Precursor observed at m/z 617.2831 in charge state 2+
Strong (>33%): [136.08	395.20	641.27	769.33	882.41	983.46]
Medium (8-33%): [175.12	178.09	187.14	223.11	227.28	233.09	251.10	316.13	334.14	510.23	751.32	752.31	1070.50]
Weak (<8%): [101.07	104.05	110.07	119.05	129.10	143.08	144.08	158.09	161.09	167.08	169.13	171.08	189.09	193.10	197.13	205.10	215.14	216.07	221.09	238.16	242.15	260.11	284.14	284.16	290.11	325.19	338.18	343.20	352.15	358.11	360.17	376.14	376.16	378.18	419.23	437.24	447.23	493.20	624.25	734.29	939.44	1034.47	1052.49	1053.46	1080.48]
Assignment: YSTIQMDGYR (0.99)
Mods: none; Chemical formula: C53H80N14O18S; Calculated mass: 1232.5496 Da; Precursor error: +1.7 ppm; Share of listed intensity explained: 87%; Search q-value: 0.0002; Observed mass: 1232.552 Da; Cleavage: one end was not made by the enzyme
Matched peaks: y1 = 175.12 | y2 = 338.18 | y3 = 395.20 | y4 = 510.23 | y5 = 641.27 | y6 = 769.33 | y7 = 882.41 | y8 = 983.46 | y9 = 1070.50 | b2 = 251.10 | b3 = 352.15 | y1-NH3 = 158.09 | y3-NH3 = 378.18 | y4-NH3 = 493.20 | y5-NH3 = 624.25 | y6-H2O = 751.32 | y6-NH3 = 752.31 | y6-H2O^2 = 376.16 | y9-H2O = 1052.49 | b2-H2O = 233.09 | b3-H2O = 334.14 | b4-H2O = 447.23 | a2 = 223.11 | int. ST-CO = 161.09 | int. ST-H2O = 171.08 | int. TI-CO = 187.14 | int. ST = 189.09 | int. GY-CO = 193.10 | int. TI-H2O = 197.13 | int. TI = 215.14 | int. GY = 221.09 | int. IQ = 242.15 | int. QM = 260.11 | int. TIQ-H2O = 325.19 | int. TIQ = 343.20 | immonium Q = 101.07 | immonium M = 104.05 | immonium Y = 136.08

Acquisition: The proteins were cleaved with trypsin. The method of fragmentation was HCD.